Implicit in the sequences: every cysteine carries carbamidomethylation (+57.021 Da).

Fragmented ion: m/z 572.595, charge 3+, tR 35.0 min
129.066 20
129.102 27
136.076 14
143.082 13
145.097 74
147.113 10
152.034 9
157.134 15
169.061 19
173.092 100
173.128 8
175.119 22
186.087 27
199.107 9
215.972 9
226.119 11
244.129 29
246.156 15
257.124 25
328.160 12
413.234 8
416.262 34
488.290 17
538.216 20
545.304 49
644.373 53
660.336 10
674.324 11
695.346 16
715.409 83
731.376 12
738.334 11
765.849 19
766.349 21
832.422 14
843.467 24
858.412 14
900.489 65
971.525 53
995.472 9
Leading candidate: GQPSSYTHYATQYGR (very likely, 90%)
Formula: C75H106N22O25 | Share of listed intensity explained: 16% | Backbone bonds with an ion: 5 of 14 | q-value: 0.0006 | Protein: WSC domain-containing protein (Esi_0061_0039, D8LQX7) | Residues: 12-26 | Observed mass: 1714.763 Da
Assignments:
m/z 136.076: Y immonium
m/z 169.061: b2-NH3
m/z 175.119: y1
m/z 186.087: b2
m/z 695.346: y6
m/z 765.849: y13²⁺
m/z 766.349: y13²⁺+i
m/z 858.412: y7
m/z 995.472: y8

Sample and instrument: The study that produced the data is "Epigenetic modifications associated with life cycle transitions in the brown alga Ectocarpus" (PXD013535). The origin of the sample is Ectocarpus siliculosus. Sample details: strain: Ec32; material: histones from isolated nuclei; extract: acid-extracted histones, SDS-PAGE gel band, protease digest. The proteins had been digested by trypsin. How were the spectra acquired? On Q Exactive HF-X, using HCD.